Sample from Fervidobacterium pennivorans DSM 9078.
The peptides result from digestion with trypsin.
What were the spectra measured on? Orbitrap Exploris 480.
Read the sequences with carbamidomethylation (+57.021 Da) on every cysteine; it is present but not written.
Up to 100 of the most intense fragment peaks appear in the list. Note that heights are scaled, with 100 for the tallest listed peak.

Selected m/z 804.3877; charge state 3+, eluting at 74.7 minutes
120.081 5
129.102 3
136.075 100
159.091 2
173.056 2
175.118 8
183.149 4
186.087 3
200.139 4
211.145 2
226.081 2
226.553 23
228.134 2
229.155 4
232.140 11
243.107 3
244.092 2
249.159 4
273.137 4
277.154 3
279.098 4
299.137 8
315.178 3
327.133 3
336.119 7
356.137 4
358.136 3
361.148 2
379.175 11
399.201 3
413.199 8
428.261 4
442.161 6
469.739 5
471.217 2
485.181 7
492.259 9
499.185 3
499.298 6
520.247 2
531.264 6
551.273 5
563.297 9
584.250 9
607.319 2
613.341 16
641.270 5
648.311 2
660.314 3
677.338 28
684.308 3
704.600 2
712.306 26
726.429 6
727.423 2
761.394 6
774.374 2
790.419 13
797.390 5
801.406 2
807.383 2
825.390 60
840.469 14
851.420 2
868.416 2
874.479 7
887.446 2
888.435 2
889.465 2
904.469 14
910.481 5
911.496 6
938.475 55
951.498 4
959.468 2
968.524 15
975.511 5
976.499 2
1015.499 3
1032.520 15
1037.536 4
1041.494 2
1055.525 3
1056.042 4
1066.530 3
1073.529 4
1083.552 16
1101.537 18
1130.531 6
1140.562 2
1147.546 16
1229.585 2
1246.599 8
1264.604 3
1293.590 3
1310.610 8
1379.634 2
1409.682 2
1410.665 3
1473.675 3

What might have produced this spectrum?
M[+15.9949]AHEVGALLYYDGANLNAIM[+15.9949]GR
Reliability: 0.99

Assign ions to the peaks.
136.08 [immonium Y]; 825.39 [b8]; 938.48 [b9]; 677.34 [y6]; 712.31 [b7]; 1101.54 [b10]; 613.34 [y6-CH4SO]; 1083.55 [y11-CH4SO]; 1147.55 [y11]; 1032.52 [y10]; 968.52 [y10-CH4SO]; 904.47 [y8]; 840.47 [y8-CH4SO]; 790.42 [y7]; 232.14 [y2]; 379.18 [y3]; 492.26 [y4]; 563.30 [y5]; 584.25 [b5]; 299.14 [internal YY-CO]; 1246.60 [b11-H2O]; 413.20 [b8++]; 1310.61 [y12]; 175.12 [y1]; 336.12 [internal YDG]; 874.48 [b9-CH4SO]; 485.18 [b4]; 761.39 [b8-CH4SO]; 726.43 [y7-CH4SO]; 499.30 [y5-CH4SO]; 442.16 [internal YYD]; 1130.53 [y11-NH3]; 910.48 [a9]; 551.27 [b10++]; 641.27 [b6]; 469.74 [b9++]; 975.51 [y9]; 279.10 [internal YD]; 200.14 [internal NL-CO]; 249.16 [internal LY-CO]; 1037.54 [b10-CH4SO]; 356.14 [b3]; 428.26 [y4-CH4SO]; 327.13 [internal YY]; 315.18 [y3-CH4SO]; 1293.59 [y12-NH3]; 660.31 [y6-NH3]; 186.09 [internal AN]; 358.14 [internal DGAN]; 499.19 [internal YYDG]; 1015.50 [y10-NH3]; 243.11 [internal GAN]; 684.31 [a7]; 1264.60 [b11]; 1473.68 [y13]; 277.15 [internal LY]; 228.13 [internal NL]; 887.45 [y8-NH3]; 244.09 [internal DGA]; 1409.68 [y13-CH4SO]; 807.38 [b8-H2O]; 173.06 [internal DG]; 520.25 [b5-CH4SO]; 648.31 [b7-CH4SO]; 1379.63 [b12]